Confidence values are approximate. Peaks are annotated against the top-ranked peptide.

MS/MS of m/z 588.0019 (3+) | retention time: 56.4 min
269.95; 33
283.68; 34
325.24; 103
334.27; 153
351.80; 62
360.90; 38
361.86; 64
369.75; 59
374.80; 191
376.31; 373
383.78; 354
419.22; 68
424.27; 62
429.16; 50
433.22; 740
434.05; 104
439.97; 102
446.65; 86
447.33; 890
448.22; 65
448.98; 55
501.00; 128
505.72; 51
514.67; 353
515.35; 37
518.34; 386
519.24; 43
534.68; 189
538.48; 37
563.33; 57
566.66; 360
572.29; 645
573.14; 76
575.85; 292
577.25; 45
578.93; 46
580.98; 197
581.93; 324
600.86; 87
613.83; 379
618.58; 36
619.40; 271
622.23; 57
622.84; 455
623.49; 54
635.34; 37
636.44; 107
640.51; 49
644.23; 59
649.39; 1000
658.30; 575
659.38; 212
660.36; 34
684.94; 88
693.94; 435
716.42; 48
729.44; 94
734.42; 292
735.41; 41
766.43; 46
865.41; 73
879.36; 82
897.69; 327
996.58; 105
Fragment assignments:
376.31 → y1
447.33 → y2
518.34 → y3
619.40 → y4
734.42 → y5
996.58 → y7
283.68 → b4++
334.27 → b5++
766.43 → b6
383.78 → b6++
865.41 → b7
433.22 → b7++
514.67 → b8++
572.29 → b9++
622.84 → b10++
658.30 → b11++
693.94 → b12++
716.42 → y5-H2O
374.80 → b6-H2O++
424.27 → b7-H2O++
563.33 → b9-H2O++
613.83 → b10-H2O++
684.94 → b12-H2O++
649.39 → b5-H2O or b11-H2O++
581.93 → precursor-H2O+++
448.22 → y2 13C
519.24 → y3 13C
735.41 → y5 13C
Suggested sequence: [TMT6plex]-AAGHTVVYDTAAK[TMT6plex] [almost certain]
Elemental formula: C73[13C]8H130N18[15N]2O23 | Monoisotopic mass: 1760.9827 Da | Explained intensity: 71% | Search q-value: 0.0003 | Protein match: Phosphoglycerate dehydrogenase (PAPYR_6384, A0ABQ8UHT1) | Position in protein: 43-55 | Measured neutral mass: 1760.984 Da | Order not shown by the fragments: A1-H4

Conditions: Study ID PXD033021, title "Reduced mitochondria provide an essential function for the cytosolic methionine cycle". Sample species: Paratrimastix pyriformis. Sample details: material: cells; tmt channels: differential centrifugation subcellular fractions (LOPIT). Digestion of the proteins employed trypsin. The mass spectrometer used was Orbitrap Fusion, with CID as the fragmentation method. Fragment masses are of low resolution, good to about 0.5 m/z.